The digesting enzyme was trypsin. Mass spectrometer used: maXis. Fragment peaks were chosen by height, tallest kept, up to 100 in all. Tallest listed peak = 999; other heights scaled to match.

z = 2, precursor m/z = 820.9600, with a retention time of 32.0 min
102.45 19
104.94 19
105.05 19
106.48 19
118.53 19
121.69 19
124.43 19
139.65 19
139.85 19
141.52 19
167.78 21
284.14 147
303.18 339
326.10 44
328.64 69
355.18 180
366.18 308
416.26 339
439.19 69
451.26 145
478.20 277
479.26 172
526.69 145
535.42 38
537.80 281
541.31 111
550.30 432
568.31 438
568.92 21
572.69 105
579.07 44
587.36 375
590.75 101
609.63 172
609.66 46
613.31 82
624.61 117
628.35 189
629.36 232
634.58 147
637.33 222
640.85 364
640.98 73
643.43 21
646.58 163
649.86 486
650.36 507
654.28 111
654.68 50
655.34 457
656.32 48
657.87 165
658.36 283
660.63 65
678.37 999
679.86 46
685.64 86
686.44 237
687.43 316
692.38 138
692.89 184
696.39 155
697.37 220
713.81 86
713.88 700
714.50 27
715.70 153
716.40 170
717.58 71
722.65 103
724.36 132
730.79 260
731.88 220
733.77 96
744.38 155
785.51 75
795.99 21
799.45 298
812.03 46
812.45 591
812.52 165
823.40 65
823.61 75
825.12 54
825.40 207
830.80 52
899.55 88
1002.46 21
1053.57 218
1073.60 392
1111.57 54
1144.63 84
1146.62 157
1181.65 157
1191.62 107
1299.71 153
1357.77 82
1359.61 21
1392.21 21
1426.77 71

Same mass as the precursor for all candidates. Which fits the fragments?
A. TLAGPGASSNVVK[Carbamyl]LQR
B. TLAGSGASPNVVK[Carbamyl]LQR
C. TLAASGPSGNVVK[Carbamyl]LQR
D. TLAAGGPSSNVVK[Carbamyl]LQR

Candidate A, TLAGPGASSNVVK[Carbamyl]LQR. How many b and y ions does each candidate match? 14 for A, 10 for B, 9 for C and 12 for D.

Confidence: good, 90%
Fragment assignments: 303.18 [y2], 416.26 [y3], 587.36 [y4], 686.44 [y5], 785.51 [y6], 899.55 [y7], 1073.60 [y9], 1144.63 [y10], 649.86 [y12++], 678.37 [y13++], 1426.77 [y14], 713.88 [y14++], 568.31 [b7], 655.34 [b8], 640.85 [y12-H2O++], 479.26 [b6-H2O], 550.30 [b7-H2O], 637.33 [b8-H2O], 724.36 [b9-H2O], 812.45 [parent-NH3++], 650.36 [y12++ 13C]